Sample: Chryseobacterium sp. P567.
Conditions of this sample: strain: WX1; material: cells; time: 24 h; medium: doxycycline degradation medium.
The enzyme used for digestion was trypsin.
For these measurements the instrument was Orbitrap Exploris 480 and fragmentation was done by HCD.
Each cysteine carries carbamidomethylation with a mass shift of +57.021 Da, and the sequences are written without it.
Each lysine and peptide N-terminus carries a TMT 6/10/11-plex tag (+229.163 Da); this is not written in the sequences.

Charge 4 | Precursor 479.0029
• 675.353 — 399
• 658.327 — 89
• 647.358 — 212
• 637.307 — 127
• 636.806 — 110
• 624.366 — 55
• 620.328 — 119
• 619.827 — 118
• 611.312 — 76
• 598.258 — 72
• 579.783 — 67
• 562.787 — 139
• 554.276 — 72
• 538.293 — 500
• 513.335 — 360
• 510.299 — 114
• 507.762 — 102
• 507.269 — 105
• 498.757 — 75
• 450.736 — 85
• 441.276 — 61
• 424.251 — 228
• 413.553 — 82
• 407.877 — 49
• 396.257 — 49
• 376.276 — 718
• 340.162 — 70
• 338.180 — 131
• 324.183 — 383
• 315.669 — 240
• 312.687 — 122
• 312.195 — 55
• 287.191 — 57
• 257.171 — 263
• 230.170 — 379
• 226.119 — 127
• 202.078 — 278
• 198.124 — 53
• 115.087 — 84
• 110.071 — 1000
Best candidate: GHNHPQNSGNQHK - high
PTMs: only the fixed ones; Theoretical neutral mass: 1911.9818 Da; Precursor mass error: +0.4 ppm; Backbone bonds with an ion: 10 of 12; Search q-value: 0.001; Protein match: Transcription termination factor Rho (rho, A0A0N1KSG1); Residues whose order the peaks leave open: P5-Q6, S8-G9
Fragment ions: 110.071 (imm H), 376.276 (y1), 538.293 (b3), 675.353 (b4), 230.170 (whole tag), 513.335 (y2), 257.171 (y2 2+), 424.251 (b2), 647.358 (a4), 562.787 (y8-NH3 2+), 338.180 (b4 2+), 226.119 (int. PQ), 637.307 (b10 2+ M+1), 312.687 (y3-NH3 2+), 620.328 (y9 2+ M+1), 619.827 (y9 2+), 510.299 (a3), 636.806 (b10 2+), 507.269 (y7 2+), 507.762 (b7 2+), 658.327 (b4-NH3), 450.736 (b6 2+), 413.553 (y9 3+), 611.312 (y9-NH3 2+), 498.757 (b7-H2O 2+), 598.258 (int. PQNSGN), 340.162 (int. PQN), 579.783 (b9 2+), 287.191 (b1), 624.366 (y3-NH3), 198.124 (int. PQ-CO), 396.257 (a2)